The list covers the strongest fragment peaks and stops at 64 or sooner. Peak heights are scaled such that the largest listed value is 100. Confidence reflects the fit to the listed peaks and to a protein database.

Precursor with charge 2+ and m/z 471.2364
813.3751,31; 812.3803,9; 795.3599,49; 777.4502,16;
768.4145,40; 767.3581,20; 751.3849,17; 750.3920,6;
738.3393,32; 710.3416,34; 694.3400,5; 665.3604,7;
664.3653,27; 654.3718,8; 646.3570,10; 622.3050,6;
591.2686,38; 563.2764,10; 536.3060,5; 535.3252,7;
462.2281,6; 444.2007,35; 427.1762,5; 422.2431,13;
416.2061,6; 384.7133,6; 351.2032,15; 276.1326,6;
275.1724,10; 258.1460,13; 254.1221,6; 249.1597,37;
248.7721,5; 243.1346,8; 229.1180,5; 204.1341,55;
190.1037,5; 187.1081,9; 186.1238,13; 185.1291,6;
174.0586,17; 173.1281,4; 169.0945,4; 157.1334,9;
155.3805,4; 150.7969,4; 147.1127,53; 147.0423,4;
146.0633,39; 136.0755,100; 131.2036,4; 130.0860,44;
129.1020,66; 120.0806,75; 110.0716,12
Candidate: (+42.01)-MNRFFGK
P(correct): 0.99
Other possibilities: none in contention
Formula: C43H64N12O10S | Calculated mass: 940.4589 Da | Mass error: -0.7 ppm | Share of listed intensity explained: 62% | Bond coverage: 6 of 6 | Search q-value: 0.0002 | Protein: Charged multivesicular body protein 5 (Chmp5, Q9D7S9) | Protein positions: 1-7 | Organism: Mus musculus | Stretches of unproven order: none
Interpreted peaks: {"immonium F": 120.0806, "y1-H2O": 129.1020, "y2": 204.1341, "y1": 147.1127, "b6": 795.3599, "y1-NH3": 130.0860, "y6": 768.4145, "a1": 146.0633, "b4": 591.2686, "b3": 444.2007, "a5": 710.3416, "b5": 738.3393, "b1": 174.0586, "y6-NH3": 751.3849, "y3": 351.2032, "y2-H2O": 186.1238, "a4": 563.2764, "y2-NH3": 187.1081, "y5": 654.3718, "y6^2": 384.7133, "precursor-H2O^2": 462.2281, "a3": 416.2061, "b3-NH3": 427.1762}

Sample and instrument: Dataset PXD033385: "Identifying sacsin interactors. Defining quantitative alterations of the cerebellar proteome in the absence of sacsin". Organisms in this study: Homo sapiens and Mus musculus. The study asks what sacsin, the protein lost in the neurodegenerative ataxia ARSACS, does in neurons. Endogenous sacsin was immunoprecipitated from SH-SY5Y cells differentiated into neurons, with SACS knockout cells as the negative control, to find its interactors. Label-free proteomics compared cerebella of 5-month-old Sacs knockout and wild-type mice (3 each, each injected twice). Sample details: strain: C57BL/6; material: cerebellum; genotype: wild type; extract: whole tissue lysate (8 M urea); method: Orbitrap Exploris 480. The proteins were cleaved with trypsin. The method of fragmentation was HCD.